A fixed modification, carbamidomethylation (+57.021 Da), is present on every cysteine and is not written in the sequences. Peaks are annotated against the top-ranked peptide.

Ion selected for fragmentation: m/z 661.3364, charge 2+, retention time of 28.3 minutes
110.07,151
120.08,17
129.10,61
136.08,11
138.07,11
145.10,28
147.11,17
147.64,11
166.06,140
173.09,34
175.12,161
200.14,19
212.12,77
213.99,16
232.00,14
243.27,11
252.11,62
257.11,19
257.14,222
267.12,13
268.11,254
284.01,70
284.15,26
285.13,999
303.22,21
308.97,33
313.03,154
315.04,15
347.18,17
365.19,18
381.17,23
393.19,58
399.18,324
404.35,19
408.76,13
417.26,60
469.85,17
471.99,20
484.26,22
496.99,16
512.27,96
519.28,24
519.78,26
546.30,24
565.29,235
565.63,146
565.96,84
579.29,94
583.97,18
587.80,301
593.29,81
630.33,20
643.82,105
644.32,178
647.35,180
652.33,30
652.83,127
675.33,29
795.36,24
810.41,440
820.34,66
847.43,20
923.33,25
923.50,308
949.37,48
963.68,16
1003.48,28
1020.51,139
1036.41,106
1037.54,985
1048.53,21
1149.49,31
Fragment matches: y1 +R 175.12, y2 +K 303.22, y3 +N 417.26, y4 +E 546.30, y5 +T 647.35, y6 +Y 810.41, y7 +L 923.50, y8 +N 1037.54, y8++ 519.28, y9++ +H 587.80, b2 +FH 285.13, b3 +N 399.18, b4 +L 512.27, b5 +Y 675.33, y5-NH3 630.33, y8-NH3 1020.51, y9-NH3++ 579.29, b2-H2O 267.12, b3-H2O 381.17, a2 257.14, parent-H2O++ 652.33, parent-NH3++ 652.83, int(HN) 252.11, int(HNL) 365.19, immonium H 110.07, immonium F 120.08, immonium Y 136.08, y8++ 13C 519.78
Sequence: FHNLYTENKR, 0.99
Theoretical neutral mass: 1320.6575 Da
Intensity explained: 67%
Source protein: Synaptophysin-like protein 2 (SYPL2, Q5VXT5)
Position in protein: 139-148
Neutral mass: 1320.658 Da
Residues whose order the peaks leave open: none

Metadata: This sample is of Homo sapiens origin. Digestion protease: trypsin. Tandem mass spectra were obtained by HCD.